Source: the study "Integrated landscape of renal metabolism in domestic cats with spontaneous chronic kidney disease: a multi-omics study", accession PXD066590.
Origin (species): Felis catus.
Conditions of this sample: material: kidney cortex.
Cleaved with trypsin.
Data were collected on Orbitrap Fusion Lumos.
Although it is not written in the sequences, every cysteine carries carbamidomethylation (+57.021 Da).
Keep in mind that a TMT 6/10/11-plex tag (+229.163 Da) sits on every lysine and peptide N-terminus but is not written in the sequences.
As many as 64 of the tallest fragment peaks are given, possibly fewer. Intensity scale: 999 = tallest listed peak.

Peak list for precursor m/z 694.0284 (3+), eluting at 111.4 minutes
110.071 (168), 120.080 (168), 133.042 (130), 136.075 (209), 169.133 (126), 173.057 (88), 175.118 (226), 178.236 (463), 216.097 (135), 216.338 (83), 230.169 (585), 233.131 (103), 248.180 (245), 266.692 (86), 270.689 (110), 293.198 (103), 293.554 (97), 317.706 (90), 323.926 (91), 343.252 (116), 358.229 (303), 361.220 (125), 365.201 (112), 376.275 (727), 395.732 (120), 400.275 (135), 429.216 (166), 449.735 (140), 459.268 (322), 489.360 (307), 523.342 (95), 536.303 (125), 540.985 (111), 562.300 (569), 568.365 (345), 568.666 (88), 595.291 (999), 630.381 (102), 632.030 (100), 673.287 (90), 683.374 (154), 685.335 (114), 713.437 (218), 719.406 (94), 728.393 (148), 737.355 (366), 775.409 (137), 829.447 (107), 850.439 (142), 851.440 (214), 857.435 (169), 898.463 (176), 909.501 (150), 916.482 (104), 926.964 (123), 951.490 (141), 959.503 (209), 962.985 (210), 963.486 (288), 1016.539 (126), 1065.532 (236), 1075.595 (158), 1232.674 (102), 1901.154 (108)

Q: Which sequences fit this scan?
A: QPLCTSVNTIYDNAVR, 0.99

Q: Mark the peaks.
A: tag ion at 230.17, y6+ at 737.36, b3+ at 568.37, y4+ at 459.27, b1+ at 358.23, y9+ at 1065.53, y1+ at 175.12, Y immonium at 136.08, b6-H2O+ at 898.46, b4+ at 728.39, y7+ at 850.44, y8+ at 951.49, C(cam) immonium at 133.04, b5+ at 829.45, b6+ at 916.48

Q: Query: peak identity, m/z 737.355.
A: m/z 737.355 is identified as y6+, representing the last 6 residues (YDNAVR), charge 1+.

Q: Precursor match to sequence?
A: The expected m/z is 694.0280, making the error +0.6 ppm.